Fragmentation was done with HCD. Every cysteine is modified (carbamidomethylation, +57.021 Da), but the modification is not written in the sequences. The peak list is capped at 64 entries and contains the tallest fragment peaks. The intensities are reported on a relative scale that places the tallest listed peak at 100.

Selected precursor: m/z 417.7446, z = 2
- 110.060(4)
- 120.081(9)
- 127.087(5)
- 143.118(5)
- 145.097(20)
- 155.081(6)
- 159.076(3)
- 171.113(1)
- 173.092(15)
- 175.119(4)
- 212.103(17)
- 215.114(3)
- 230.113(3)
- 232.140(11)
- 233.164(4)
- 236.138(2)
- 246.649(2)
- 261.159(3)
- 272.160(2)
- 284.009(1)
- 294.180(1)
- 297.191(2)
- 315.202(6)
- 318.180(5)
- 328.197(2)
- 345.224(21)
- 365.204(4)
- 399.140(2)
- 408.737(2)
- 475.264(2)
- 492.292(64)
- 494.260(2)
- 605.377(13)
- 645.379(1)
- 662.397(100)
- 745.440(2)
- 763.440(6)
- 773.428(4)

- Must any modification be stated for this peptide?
  No.

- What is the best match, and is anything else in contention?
  ATGLFLGR (0.99)

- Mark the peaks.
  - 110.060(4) unassigned
- 120.081(9) Imm-F
- 127.087(5) unassigned
- 143.118(5) int(GL-CO)
- 145.097(20) a2
- 155.081(6) b2-H2O
- 159.076(3) int(TG)
- 171.113(1) int(GL)
- 173.092(15) b2
- 175.119(4) y1
- 212.103(17) b3-H2O
- 215.114(3) y2-NH3
- 230.113(3) b3
- 232.140(11) y2
- 233.164(4) int(LF-CO)
- 236.138(2) unassigned
- 246.649(2) y4++
- 261.159(3) int(LF)
- 272.160(2) int(TGL)
- 284.009(1) unassigned
- 294.180(1) unassigned
- 297.191(2) unassigned
- 315.202(6) unassigned
- 318.180(5) int(GLF)
- 328.197(2) y3-NH3
- 345.224(21) y3
- 365.204(4) unassigned
- 399.140(2) unassigned
- 408.737(2) precursor-H2O++
- 475.264(2) y4-NH3
- 492.292(64) y4
- 494.260(2) unassigned
- 605.377(13) y5
- 645.379(1) unassigned
- 662.397(100) y6
- 745.440(2) y7-H2O
- 763.440(6) y7
- 773.428(4) unassigned

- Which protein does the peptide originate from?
  Catechol O-methyltransferase domain-containing protein 1 (COMTD1, Q86VU5), residues 26 to 33.

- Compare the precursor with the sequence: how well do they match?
  The theoretical m/z is 417.7452, which gives an error of -1.5 ppm.

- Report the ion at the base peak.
  m/z 662.397, ion y6, the last 6 residues (GLFLGR), charge 1+.